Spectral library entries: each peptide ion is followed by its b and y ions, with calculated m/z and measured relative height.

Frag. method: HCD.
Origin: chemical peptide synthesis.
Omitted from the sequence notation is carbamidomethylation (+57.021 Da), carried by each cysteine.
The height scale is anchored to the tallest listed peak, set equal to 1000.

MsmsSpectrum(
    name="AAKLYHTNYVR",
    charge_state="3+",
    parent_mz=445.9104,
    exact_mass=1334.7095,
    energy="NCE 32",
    mz=[143.081, 175.119, 342.695, 384.261, 393.219, 395.204, 437.251, 476.735, 533.277, 551.294, 597.325, 632.844, 652.341, 789.400, 952.464],
    rel=[408, 943, 214, 172, 255, 750, 235, 402, 894, 726, 1000, 283, 961, 406, 476],
    label=["b2", "y1", "b6(2+)", "b4", "b7(2+)", "y6(2+)", "y3", "y7(2+)", "y8(2+)", "y4", "y9(2+)", "y10(2+)", "y5", "y6", "y7"]
)

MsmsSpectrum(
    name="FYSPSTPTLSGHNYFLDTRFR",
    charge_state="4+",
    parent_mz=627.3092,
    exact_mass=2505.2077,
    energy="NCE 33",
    mz=[175.119, 290.172, 311.139, 322.187, 347.685, 398.171, 456.898, 475.906, 477.761, 504.916, 542.611, 559.293, 576.294, 579.336, 608.644, 616.315, 642.327, 671.338, 684.844, 694.363, 703.689, 713.355, 732.699, 756.871, 807.447, 813.413, 863.937, 912.463, 962.987, 1006.503, 1055.029],
    rel=[61, 515, 298, 31, 7, 91, 16, 9, 19, 21, 28, 39, 46, 224, 298, 95, 79, 8, 58, 22, 45, 142, 14, 340, 19, 204, 207, 1000, 114, 206, 27],
    label=["y1", "y4(2+)", "b2", "y2", "y5(2+)", "b3", "y10(3+)", "y11(3+)", "y7(2+)", "y12(3+)", "y13(3+)", "y8(2+)", "y14(3+)", "y4", "y15(3+)", "y9(2+)", "y16(3+)", "y17(3+)", "y10(2+)", "y5", "y18(3+)", "y11(2+)", "y19(3+)", "y12(2+)", "y6", "y13(2+)", "y14(2+)", "y15(2+)", "y16(2+)", "y17(2+)", "y18(2+)"]
)

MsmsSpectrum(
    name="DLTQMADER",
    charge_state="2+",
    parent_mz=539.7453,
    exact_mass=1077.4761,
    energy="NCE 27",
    mz=[175.119, 229.118, 304.162, 311.137, 330.166, 375.166, 419.188, 425.690, 458.225, 482.232, 490.226, 589.265, 621.266, 660.302, 749.325, 775.329, 850.372, 963.456],
    rel=[66, 516, 483, 5, 167, 65, 135, 287, 58, 10, 466, 40, 1000, 8, 539, 7, 723, 6],
    label=["y1", "b2", "y2", "y5(2+)", "b3", "y6(2+)", "y3", "y7(2+)", "b4", "y8(2+)", "y4", "b5", "y5", "b6", "y6", "b7", "y7", "y8"]
)

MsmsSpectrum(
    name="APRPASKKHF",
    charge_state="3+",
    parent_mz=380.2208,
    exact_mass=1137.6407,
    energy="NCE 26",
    mz=[166.086, 303.145, 325.198, 418.759, 485.783, 487.288, 534.309, 646.367, 708.415, 836.510],
    rel=[424, 196, 104, 145, 94, 290, 1000, 100, 69, 129],
    label=["y1", "y2", "b3", "b8(2+)", "y8(2+)", "b9(2+)", "y9(2+)", "y5", "b7", "b8"]
)

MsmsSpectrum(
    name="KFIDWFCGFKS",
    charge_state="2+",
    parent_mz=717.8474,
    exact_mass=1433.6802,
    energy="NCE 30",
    mz=[106.050, 234.145, 276.171, 381.213, 389.255, 419.218, 438.235, 466.210, 499.234, 504.282, 527.744, 580.266, 598.265, 601.279, 653.800, 665.326, 690.361, 745.334, 837.429, 931.413, 997.460, 1046.440, 1054.481, 1159.524, 1201.550, 1306.593],
    rel=[30, 954, 916, 115, 580, 16, 376, 39, 19, 694, 23, 46, 659, 19, 24, 67, 364, 554, 262, 824, 165, 948, 388, 1000, 779, 573],
    label=["y1", "y2", "b2", "y3", "b3", "b6(2+)", "y4", "y7(2+)", "b7(2+)", "b4", "b8(2+)", "y9(2+)", "y5", "b9(2+)", "y10(2+)", "b10(2+)", "b5", "y6", "b6", "y7", "b7", "y8", "b8", "y9", "b9", "y10"]
)

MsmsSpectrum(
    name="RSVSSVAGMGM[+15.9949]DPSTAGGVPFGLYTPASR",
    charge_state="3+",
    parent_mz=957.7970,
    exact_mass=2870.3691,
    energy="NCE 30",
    mz=[175.119, 262.151, 266.148, 343.209, 430.241, 517.273, 531.289, 554.793, 597.766, 604.327, 616.341, 646.292, 661.349, 687.378, 694.352, 740.332, 744.400, 775.851, 804.361, 807.436, 832.872, 839.433, 864.457, 875.440, 882.406, 932.462, 1011.526, 1079.497, 1108.579, 1194.524, 1207.647, 1264.668, 1321.690, 1378.609, 1392.727, 1493.775, 1550.694, 1580.807, 1664.737, 1763.805],
    rel=[39, 15, 8, 21, 171, 34, 119, 263, 22, 17, 94, 19, 19, 136, 183, 22, 47, 15, 29, 54, 55, 19, 214, 93, 18, 27, 84, 62, 1000, 227, 30, 48, 114, 18, 40, 14, 17, 17, 19, 54],
    label=["y1", "y2", "y5(2+)", "b3", "y4", "b5", "y5", "y10(2+)", "b12(2+)", "y11(2+)", "b6", "b13(2+)", "y13(2+)", "b7", "y6", "b15(2+)", "b8", "b16(2+)", "b17(2+)", "y7", "b18(2+)", "y17(2+)", "y8", "b9", "b19(2+)", "b10", "y9", "b11", "y10", "b12", "y11", "y12", "y13", "b14", "y14", "y15", "b16", "y16", "b18", "b19"]
)

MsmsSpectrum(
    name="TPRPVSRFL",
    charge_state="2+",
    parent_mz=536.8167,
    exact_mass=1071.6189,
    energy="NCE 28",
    mz=[132.102, 199.108, 279.170, 355.209, 397.735, 437.767, 471.269, 486.293, 522.303, 718.425],
    rel=[149, 60, 156, 297, 597, 348, 185, 242, 74, 1000],
    label=["y1", "b2", "y2", "b3", "b7(2+)", "y7(2+)", "b8(2+)", "y8(2+)", "y4", "y6"]
)

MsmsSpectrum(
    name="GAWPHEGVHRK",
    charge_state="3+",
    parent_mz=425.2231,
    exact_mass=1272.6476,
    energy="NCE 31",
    mz=[129.066, 147.113, 220.640, 298.685, 303.214, 315.145, 363.206, 431.736, 440.273, 480.262, 573.302, 596.363, 725.405, 862.464],
    rel=[88, 37, 18, 15, 21, 23, 26, 627, 48, 1000, 128, 174, 267, 55],
    label=["b2", "y1", "y3(2+)", "y5(2+)", "y2", "b3", "y6(2+)", "y7(2+)", "y3", "y8(2+)", "y9(2+)", "y5", "y6", "y7"]
)

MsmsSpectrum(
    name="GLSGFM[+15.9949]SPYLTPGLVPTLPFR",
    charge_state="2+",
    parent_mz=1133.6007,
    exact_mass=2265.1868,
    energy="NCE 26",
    mz=[171.113, 175.119, 315.166, 322.187, 419.240, 462.235, 532.324, 609.270, 696.302, 730.425, 785.953, 793.355, 829.493, 902.987, 942.577, 956.418, 976.521, 999.599, 1005.032, 1048.548, 1069.502, 1096.651, 1170.550, 1197.699, 1267.603, 1310.783, 1437.708, 1473.846, 1536.777, 1570.899, 1657.931, 1804.967, 1847.961],
    rel=[4, 26, 4, 5, 325, 31, 39, 72, 120, 933, 33, 9, 155, 9, 21, 47, 5, 27, 7, 22, 104, 1000, 192, 402, 5, 131, 38, 49, 122, 410, 158, 33, 19],
    label=["b2", "y1", "b4", "y2", "y3", "b5", "y4", "b6", "b7", "y6", "y14(2+)", "b8", "y7", "y16(2+)", "y8", "b9", "y17(2+)", "y9", "y18(2+)", "y19(2+)", "b10", "y10", "b11", "y11", "b12", "y12", "b14", "y13", "b15", "y14", "y15", "y16", "b18"]
)

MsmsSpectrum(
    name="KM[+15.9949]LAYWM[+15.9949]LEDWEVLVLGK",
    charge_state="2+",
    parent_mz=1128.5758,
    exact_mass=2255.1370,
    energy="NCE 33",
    mz=[147.113, 204.134, 276.138, 317.218, 389.222, 416.287, 460.259, 529.371, 623.322, 628.439, 750.339, 814.860, 864.394, 943.561, 1187.631, 1198.563, 1313.590, 1447.750],
    rel=[97, 716, 55, 1000, 80, 659, 234, 322, 268, 185, 242, 398, 269, 200, 79, 70, 99, 79],
    label=["y1", "y2", "b2", "y3", "b3", "y4", "b4", "y5", "b5", "y6", "b11(2+)", "b12(2+)", "b13(2+)", "y8", "y10", "b9", "b10", "y12"]
)

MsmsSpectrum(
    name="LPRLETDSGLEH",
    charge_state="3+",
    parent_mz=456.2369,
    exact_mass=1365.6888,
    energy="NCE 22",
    mz=[156.077, 211.144, 271.632, 285.119, 305.190, 329.146, 355.713, 379.669, 398.203, 413.227, 455.225, 456.743, 480.329, 485.254, 541.796, 542.257, 578.783, 606.317, 609.372, 627.310, 657.284, 710.420, 758.332, 825.446, 969.500, 1082.584],
    rel=[93, 15, 78, 35, 71, 29, 70, 36, 25, 206, 157, 616, 13, 13, 7, 226, 73, 12, 84, 1000, 108, 36, 51, 58, 25, 6],
    label=["y1", "b2", "y5(2+)", "y2", "b5(2+)", "y6(2+)", "b6(2+)", "y7(2+)", "y3", "b7(2+)", "y4", "b8(2+)", "b4", "b9(2+)", "b10(2+)", "y5", "y10(2+)", "b11(2+)", "b5", "y11(2+)", "y6", "b6", "y7", "b7", "b9", "b10"]
)